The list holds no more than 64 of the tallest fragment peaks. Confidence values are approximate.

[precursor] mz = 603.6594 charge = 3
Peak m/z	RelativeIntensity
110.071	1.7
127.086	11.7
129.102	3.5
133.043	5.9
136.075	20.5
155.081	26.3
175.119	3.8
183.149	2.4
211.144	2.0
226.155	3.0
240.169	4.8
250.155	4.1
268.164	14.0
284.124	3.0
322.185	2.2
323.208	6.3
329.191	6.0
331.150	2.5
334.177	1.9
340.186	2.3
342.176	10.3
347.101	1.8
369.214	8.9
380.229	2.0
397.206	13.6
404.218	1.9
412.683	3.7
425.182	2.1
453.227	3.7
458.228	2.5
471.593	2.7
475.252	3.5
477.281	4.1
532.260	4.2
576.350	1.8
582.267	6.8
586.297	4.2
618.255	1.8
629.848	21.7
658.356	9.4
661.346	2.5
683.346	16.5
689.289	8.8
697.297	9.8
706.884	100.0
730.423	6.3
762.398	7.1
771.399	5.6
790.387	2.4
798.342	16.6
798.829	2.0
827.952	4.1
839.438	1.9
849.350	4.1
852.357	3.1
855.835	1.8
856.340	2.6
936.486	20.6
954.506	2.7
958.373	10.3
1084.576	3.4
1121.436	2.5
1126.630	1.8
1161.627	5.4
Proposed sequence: GPLEPGPPKPGVPQEPGR 0.99
Elemental formula: C81H129N23O24; Mass error: -0.9 ppm; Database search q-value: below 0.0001; Protein match: RanBP-type and C3HC4-type zinc finger-containing protein 1 (RBCK1, Q9BYM8); Neutral mass: 1807.956 Da; Order not fixed by the main ion series: G1-P2, P8-K9, G11-V12, P16-G17
Interpreted peaks: 706.884 y14++; 155.081 b2; 629.848 y12++; 936.486 y9; 683.346 y6; 268.164 b3; 397.206 b4; 127.086 a2; 342.176 y6++; 658.356 y13++; 369.214 a4; 762.398 y15-H2O++; 323.208 internal PPK; 329.191 y3; 771.399 y15++; 1161.627 y11; 240.169 a3; 586.297 y5; 827.952 y16++; 250.155 b3-H2O; 477.281 internal PGPPK; 175.119 y1; 284.124 internal EPG; 226.155 internal PK; 458.228 y4; 183.149 internal PL-CO; 340.186 internal PLE; 211.144 internal PL; 380.229 internal GPPK; 839.438 y8; 576.350 internal PPKPGV; 1126.630 b12
Looks chimeric with: VDKDC[Carbamidomethyl]AYC[Carbamidomethyl]TDEMFR/3 at m/z 603.91, with 322.185 y2; 453.227 y3; 582.267 y4; 618.255 b5; 689.289 b6; 697.297 y5; 798.342 y6; 852.357 b7; 958.373 y7; 1121.436 y8

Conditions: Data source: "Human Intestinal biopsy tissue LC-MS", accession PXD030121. organism=Homo sapiens. Recorded for this sample: material: colon biopsy tissue; clinical group: severe ulcerative colitis; treatment: none (no infliximab history). Proteolysis: trypsin. The mass spectrometer used was Orbitrap Exploris 480, with HCD as the fragmentation method.